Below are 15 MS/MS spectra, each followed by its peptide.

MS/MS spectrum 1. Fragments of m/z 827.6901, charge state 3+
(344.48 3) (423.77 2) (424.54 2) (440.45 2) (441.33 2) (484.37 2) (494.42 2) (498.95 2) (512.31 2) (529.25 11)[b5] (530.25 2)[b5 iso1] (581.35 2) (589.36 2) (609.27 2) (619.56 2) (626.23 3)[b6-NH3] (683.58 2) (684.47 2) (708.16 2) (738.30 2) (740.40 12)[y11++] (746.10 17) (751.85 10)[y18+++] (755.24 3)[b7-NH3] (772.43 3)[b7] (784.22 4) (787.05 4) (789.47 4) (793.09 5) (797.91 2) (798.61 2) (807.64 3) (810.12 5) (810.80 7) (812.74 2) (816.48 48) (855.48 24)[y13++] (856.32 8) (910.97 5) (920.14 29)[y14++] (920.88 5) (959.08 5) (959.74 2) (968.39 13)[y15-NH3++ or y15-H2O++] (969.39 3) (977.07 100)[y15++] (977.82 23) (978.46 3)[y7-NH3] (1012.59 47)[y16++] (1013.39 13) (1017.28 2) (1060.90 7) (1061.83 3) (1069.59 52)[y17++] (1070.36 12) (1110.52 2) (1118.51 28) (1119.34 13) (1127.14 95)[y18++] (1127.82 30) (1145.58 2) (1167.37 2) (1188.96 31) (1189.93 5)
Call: DLDNANEDDLEEIC[Methylthio]KELWDR
Confidence: 99%

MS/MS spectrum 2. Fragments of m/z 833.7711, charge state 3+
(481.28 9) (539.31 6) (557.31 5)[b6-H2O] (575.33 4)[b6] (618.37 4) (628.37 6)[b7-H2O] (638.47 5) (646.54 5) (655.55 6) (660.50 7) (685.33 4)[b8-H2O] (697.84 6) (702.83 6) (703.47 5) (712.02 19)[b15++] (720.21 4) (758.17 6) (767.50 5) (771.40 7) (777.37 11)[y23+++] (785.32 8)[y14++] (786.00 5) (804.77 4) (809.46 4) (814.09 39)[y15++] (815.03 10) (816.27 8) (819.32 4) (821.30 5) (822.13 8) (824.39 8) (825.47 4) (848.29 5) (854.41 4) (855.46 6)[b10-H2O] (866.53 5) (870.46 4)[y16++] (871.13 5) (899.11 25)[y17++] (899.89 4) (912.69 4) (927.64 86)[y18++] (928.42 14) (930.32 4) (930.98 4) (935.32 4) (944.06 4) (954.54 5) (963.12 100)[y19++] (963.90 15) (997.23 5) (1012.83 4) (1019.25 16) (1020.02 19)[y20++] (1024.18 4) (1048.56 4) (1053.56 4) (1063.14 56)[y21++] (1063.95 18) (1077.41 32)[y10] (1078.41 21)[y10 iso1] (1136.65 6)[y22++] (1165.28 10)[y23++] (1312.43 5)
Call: GLGFSIAGGIGNQHIPGDNGIYITK
Confidence: 99%

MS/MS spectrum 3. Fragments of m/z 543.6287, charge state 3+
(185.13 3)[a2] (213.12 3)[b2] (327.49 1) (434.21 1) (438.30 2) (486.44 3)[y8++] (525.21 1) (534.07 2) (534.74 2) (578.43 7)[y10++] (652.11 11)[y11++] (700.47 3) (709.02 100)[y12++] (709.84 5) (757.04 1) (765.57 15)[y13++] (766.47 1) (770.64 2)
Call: VLNFALGYDFVKDK
Confidence: 90%

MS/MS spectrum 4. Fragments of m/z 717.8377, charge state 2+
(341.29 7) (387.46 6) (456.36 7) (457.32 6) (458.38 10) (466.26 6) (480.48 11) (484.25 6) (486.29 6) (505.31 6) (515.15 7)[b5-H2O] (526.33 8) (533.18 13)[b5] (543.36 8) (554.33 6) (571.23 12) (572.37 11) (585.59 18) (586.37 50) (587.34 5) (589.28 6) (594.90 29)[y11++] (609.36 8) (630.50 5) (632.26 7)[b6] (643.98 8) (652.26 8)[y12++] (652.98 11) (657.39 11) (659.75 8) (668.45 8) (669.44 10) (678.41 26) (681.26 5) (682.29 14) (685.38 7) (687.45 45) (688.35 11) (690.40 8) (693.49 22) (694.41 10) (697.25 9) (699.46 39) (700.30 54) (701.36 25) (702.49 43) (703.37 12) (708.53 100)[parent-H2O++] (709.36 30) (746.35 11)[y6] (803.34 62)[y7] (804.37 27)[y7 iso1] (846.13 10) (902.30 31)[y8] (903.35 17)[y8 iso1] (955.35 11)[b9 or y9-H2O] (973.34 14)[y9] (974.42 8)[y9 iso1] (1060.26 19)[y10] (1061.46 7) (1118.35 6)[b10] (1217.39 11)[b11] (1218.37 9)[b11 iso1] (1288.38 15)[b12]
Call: MDQSAVGHEYVAK
Confidence: 99%

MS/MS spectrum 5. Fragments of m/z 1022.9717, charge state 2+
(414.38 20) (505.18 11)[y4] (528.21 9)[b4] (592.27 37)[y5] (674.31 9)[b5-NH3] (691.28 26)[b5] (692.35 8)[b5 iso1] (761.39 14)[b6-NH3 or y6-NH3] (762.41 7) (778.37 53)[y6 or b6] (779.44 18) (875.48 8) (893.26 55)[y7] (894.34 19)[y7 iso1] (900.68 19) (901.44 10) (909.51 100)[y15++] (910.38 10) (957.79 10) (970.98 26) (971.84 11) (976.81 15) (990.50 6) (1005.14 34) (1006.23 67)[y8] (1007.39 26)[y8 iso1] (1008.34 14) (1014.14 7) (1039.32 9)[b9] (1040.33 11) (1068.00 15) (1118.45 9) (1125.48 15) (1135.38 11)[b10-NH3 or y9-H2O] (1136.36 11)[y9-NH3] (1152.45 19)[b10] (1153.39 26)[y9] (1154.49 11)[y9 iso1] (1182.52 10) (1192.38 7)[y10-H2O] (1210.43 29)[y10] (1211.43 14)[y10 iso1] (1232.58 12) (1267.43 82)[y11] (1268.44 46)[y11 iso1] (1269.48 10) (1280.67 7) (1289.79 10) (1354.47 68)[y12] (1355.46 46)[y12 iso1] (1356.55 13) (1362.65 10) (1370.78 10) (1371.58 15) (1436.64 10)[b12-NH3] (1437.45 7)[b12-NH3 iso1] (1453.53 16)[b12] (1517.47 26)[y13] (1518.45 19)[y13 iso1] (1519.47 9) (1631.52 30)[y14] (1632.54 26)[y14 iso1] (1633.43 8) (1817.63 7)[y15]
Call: NLWNYSGGFLDWSEQTK
Confidence: 99%

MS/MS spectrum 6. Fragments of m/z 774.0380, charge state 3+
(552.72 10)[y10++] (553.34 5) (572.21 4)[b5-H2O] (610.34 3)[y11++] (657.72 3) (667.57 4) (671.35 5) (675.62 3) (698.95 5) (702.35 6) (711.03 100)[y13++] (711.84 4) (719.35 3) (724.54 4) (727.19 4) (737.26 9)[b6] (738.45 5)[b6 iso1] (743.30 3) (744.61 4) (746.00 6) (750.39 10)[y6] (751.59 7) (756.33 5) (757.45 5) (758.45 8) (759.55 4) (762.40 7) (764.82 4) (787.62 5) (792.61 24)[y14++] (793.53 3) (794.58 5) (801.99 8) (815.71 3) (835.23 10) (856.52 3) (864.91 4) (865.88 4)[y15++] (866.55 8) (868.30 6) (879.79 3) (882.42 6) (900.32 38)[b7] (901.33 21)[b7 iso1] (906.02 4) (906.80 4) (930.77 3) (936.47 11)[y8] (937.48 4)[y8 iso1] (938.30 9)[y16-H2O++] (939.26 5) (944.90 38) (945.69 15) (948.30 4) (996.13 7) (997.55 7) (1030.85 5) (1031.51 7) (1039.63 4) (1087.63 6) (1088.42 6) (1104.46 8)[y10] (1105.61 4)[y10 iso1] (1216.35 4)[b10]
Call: EISPYFYSNDPAGEFTELLK
Confidence: 99%

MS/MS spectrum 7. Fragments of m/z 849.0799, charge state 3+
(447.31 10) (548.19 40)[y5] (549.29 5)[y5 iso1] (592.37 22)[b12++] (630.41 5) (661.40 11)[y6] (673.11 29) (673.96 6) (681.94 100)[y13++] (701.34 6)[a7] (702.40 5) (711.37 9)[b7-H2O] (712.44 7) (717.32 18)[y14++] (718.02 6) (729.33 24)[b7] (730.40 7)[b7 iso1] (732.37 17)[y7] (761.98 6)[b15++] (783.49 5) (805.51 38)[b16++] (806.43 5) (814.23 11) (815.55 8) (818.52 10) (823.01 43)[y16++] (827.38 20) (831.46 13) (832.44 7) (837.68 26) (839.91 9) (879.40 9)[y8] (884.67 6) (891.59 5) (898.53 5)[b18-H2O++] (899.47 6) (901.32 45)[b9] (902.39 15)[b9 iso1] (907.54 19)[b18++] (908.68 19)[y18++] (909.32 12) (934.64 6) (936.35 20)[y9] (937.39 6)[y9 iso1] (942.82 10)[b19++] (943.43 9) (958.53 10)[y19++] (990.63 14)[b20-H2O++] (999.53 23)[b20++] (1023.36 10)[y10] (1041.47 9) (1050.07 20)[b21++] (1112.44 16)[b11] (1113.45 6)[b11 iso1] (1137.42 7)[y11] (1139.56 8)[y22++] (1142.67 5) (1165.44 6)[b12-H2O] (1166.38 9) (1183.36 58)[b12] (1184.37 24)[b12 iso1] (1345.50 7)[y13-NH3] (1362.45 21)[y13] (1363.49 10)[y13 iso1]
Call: APVNTFVGDPNAPQNSGFAITGENK
Confidence: 99%

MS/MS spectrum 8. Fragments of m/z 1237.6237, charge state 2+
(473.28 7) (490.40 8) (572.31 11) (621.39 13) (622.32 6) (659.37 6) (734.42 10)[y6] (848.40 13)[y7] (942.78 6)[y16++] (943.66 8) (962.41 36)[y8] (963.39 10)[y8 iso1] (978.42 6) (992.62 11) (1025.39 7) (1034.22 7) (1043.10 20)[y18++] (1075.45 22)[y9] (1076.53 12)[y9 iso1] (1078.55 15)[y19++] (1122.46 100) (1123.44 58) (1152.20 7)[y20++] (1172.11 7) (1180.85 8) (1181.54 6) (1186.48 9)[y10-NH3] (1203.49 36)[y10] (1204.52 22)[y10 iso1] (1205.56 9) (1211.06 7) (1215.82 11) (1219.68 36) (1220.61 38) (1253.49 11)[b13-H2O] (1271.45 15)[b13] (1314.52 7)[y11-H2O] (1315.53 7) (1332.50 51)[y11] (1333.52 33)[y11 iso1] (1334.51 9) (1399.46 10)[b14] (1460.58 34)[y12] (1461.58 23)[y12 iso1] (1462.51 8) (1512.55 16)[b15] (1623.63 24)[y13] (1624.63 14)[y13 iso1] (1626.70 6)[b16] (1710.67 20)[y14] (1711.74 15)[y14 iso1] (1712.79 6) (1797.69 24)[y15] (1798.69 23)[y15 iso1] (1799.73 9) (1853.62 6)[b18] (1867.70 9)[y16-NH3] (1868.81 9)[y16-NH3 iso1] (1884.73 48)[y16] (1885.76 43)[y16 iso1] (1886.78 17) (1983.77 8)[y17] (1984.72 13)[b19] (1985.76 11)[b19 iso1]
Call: GGGFATVSSSYKEQLNNLMTTLR
Confidence: 99%

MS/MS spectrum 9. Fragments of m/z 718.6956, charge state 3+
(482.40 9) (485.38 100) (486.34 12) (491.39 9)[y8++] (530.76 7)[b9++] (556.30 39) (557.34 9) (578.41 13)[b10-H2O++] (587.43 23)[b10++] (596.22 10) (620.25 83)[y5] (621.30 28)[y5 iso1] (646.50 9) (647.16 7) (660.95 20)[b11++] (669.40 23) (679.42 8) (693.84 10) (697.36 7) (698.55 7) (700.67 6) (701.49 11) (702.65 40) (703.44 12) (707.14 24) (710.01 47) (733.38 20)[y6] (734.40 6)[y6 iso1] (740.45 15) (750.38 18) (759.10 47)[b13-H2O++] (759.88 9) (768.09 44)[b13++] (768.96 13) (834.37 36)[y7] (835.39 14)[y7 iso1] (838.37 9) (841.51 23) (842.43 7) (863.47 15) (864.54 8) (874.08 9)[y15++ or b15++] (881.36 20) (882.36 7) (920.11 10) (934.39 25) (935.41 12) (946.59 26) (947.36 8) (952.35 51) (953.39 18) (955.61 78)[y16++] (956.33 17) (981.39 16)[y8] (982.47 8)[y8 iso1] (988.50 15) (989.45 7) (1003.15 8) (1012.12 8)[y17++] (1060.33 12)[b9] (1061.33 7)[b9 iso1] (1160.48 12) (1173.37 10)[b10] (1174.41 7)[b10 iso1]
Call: MLYNSVHSQIFTLPDNFK
Confidence: 90%

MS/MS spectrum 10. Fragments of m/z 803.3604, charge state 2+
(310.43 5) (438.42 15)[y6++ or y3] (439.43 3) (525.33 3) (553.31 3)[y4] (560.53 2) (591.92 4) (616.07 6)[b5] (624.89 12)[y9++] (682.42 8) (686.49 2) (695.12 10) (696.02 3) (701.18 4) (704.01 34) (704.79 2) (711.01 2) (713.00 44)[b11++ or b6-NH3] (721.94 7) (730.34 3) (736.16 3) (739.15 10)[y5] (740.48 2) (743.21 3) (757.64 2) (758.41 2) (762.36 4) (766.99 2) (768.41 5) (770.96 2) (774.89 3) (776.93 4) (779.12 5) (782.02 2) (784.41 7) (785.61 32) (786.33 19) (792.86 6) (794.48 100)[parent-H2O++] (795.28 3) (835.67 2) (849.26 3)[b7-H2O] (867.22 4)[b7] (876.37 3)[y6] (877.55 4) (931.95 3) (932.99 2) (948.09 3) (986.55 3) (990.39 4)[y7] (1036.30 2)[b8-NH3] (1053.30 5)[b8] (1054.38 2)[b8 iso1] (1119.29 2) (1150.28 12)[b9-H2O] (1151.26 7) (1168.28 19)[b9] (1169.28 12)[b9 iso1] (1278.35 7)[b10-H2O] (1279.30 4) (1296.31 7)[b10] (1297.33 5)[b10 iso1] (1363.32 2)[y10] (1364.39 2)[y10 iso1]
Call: EIDEENHWDKKY
Confidence: 99%

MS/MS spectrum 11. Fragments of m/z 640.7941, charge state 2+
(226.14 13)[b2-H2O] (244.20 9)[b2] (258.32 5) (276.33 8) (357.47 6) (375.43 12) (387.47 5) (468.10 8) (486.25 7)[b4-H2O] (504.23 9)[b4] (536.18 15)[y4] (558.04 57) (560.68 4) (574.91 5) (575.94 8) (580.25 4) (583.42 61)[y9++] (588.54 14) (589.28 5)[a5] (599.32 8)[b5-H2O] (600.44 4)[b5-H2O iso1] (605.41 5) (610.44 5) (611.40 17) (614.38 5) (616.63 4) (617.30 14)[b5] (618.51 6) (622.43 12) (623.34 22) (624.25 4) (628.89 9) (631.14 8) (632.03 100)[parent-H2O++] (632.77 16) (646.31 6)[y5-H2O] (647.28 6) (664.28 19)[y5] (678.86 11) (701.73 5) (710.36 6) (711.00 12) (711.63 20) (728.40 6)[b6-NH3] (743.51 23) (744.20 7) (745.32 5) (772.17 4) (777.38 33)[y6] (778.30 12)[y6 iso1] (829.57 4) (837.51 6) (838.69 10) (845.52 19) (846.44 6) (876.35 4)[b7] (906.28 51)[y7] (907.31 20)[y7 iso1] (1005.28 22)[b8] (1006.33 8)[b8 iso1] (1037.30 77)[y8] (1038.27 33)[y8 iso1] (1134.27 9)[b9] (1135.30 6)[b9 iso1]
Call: DKMEIQMEEK
Confidence: 99%

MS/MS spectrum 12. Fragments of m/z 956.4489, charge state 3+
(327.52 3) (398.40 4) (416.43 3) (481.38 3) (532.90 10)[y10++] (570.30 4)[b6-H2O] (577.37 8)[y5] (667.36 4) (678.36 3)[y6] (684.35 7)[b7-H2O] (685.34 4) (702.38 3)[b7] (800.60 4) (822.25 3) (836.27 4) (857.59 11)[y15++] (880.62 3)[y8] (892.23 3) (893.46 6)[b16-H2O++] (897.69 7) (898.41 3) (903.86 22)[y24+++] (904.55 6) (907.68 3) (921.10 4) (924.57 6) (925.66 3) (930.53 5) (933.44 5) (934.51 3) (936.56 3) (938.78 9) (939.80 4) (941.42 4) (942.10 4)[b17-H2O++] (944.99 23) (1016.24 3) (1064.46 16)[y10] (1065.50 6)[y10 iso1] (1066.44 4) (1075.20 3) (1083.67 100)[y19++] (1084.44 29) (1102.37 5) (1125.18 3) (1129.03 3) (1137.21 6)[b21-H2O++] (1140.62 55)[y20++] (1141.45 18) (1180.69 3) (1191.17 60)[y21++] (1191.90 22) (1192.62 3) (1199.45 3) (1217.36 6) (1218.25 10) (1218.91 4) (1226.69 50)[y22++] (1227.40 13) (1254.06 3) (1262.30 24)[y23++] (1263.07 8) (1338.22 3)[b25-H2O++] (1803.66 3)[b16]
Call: ASWAATNPQQVAWNYDPSTTTPAPHR
Confidence: 90%

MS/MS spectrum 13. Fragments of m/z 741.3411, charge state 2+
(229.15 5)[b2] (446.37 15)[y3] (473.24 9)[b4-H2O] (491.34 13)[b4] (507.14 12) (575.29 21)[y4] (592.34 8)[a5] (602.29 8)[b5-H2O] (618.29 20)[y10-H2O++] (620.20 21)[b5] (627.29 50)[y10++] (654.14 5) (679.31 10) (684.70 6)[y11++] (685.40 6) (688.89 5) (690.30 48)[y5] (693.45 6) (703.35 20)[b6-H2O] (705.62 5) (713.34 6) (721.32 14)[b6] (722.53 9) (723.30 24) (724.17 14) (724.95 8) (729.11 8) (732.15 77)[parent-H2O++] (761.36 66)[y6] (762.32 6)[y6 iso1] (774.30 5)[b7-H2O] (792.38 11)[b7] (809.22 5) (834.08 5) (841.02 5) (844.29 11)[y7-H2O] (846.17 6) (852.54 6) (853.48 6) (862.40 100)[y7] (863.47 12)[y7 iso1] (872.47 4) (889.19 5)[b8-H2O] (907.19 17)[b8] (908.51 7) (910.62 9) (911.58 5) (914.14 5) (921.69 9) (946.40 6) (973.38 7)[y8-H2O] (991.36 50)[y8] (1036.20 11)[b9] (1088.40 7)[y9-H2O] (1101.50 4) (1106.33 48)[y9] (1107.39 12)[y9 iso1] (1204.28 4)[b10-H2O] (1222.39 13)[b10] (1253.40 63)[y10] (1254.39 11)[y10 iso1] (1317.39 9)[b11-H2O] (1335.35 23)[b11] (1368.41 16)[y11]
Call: IDFDETADEWLK
Confidence: 99%

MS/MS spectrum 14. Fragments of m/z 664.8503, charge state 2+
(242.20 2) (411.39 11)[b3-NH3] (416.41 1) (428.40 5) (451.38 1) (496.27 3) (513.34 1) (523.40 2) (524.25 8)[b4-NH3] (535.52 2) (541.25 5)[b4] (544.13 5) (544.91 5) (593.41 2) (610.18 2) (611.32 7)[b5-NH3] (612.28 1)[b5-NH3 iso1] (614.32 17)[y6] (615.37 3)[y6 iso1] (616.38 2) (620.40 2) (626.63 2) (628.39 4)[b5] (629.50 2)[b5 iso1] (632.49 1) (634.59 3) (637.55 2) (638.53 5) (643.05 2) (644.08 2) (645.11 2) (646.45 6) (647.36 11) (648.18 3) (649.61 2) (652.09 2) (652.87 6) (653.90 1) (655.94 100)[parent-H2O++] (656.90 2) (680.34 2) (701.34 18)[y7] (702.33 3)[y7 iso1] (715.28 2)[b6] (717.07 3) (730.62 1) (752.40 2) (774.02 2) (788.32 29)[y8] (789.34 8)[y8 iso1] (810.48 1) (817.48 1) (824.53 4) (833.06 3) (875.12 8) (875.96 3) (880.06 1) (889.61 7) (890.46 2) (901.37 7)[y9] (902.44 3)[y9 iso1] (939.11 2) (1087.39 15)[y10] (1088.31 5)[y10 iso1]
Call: QIWLSSPTSGPR
Confidence: 99%

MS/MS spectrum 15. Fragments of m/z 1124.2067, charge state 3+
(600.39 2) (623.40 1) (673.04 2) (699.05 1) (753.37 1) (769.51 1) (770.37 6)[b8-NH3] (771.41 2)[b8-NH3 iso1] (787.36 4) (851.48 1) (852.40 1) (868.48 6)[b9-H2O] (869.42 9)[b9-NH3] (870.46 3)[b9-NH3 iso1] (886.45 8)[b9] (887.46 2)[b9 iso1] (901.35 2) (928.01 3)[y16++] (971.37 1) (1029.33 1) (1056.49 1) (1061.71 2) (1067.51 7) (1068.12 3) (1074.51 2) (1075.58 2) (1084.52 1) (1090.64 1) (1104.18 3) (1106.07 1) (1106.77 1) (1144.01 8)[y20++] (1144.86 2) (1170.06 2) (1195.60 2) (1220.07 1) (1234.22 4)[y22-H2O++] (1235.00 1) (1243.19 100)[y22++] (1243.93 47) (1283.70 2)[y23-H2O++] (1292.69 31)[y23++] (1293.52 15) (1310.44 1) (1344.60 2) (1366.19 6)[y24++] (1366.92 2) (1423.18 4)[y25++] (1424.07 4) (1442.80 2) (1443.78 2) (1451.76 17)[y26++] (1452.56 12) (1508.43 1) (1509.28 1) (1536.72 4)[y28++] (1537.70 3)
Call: AVQGLGNFVPTPTFSPTC[Methylthio]YPAFKPEENGIDK
Confidence: 90%

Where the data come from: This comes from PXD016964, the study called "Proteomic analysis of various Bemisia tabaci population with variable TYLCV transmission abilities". Material from Bemisia tabaci was analysed. Conditions of this sample: material: whole adult insects; medium: cotton seedlings. Protein digestion was performed with trypsin. Instrument used: LTQ Orbitrap Velos. MS2 resolution: low (0.5 m/z tolerance).